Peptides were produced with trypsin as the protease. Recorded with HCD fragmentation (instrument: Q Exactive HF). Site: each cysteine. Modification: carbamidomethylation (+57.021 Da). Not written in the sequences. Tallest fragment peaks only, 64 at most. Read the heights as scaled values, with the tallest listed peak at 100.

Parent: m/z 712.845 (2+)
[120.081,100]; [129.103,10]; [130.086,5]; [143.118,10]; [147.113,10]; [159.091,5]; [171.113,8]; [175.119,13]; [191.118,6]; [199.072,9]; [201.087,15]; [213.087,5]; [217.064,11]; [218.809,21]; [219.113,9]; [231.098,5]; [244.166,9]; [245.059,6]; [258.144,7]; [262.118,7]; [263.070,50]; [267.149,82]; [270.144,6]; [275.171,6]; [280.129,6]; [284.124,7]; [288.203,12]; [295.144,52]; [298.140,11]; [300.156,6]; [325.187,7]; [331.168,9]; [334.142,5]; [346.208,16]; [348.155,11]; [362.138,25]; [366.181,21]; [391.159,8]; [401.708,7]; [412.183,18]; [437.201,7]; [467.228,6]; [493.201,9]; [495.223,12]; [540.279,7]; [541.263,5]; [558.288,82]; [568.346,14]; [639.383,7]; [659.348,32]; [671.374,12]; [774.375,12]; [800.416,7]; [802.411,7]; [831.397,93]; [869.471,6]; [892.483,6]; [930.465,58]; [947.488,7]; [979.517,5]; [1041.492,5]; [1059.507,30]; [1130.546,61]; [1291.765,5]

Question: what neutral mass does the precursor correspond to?
Using (m/z − 1.00728) × 2, the mass is 1423.675 Da.

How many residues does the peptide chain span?
The peptide has 12 residues.

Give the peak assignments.
  175.119 y1 +R
  288.203 y2 +L
  659.348 y5 +NQE
  774.375 y6 +D
  831.397 y7 +G
  930.465 y8 +V
  1059.507 y9 +E
  1130.546 y10 +A
  295.144 b2 +FF
  366.181 b3 +A
  495.223 b4 +E
  1041.492 y9-H2O
  267.149 a2
  467.228 a4
  191.118 FA-CO internal
  201.087 AE internal
  219.113 FA internal
  300.156 AEV internal
  348.155 FAE internal
  120.081 immonium F

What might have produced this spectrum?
{"FFAEVGDNQELR": 0.99}
Probable second peptide in the scan: M(+15.99)DVNFEIPDAQK/2 at m/z 711.83, with y1 147.113, b2 263.070, y2 275.171, y3 346.208, b3 362.138, y5 558.288, y6 671.374, y7 800.416, y8 947.488